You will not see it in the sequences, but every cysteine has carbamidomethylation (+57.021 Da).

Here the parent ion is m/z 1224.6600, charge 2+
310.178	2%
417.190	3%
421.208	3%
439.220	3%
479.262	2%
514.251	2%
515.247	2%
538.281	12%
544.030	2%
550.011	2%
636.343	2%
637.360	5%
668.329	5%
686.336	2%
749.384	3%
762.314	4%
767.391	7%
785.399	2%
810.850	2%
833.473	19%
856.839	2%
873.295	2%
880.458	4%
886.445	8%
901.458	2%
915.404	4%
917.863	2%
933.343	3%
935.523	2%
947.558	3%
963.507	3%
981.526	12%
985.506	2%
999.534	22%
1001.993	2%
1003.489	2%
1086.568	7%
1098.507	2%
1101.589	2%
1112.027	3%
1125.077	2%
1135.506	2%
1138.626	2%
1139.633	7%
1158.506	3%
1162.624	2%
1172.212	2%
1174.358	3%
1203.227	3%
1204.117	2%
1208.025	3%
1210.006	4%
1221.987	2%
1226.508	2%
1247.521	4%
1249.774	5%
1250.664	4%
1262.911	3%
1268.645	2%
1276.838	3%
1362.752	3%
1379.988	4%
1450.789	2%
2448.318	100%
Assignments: y2 +YK (310.178); y3 +E (439.220); y4 +V (538.281); y5 +V (637.360); y7 +PV (833.473); y10 +SEL (1162.624); y12 +LS (1362.752); y21²⁺ (1138.626); b7 (686.336); b8 +V (785.399); b9 +T (886.445); b10 +I (999.534); b11 +S (1086.568); y3-H2O (421.208); b7-H2O (668.329); b8-H2O (767.391); b10-H2O (981.526); prec (2448.318); int PLSDT (514.251)
Proposed peptide: ATPLSDTVTISLSSELPVVVEYK (confidence 99%)
Modifications: none; Formula: C110H182N24O38; Calculated mass: 2447.3047 Da; Intensity explained: 63%; Bond coverage: 12 of 22; Protein match: Proliferating cellular nuclear antigen 1 (PCNA, Q9M7Q7); Protein positions: 218-240; Species: Arabidopsis thaliana; Order not fixed by the main ion series: A1-T2, P3-T7, L12-S13, S14-L16, P17-V18, Y22-K23

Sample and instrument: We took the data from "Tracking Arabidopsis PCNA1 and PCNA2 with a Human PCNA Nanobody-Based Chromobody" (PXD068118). The sample under study is from Arabidopsis thaliana. Recorded for this sample: material: flower buds; genotype: pPCNA1-PCNA1-TagRFP expressing; treatment: pull-down with RFP-Trap; extract: formaldehyde cross-linked RFP-Trap immunoprecipitate. Enzyme used for proteolysis: trypsin. Data acquired on timsTOF Pro 2.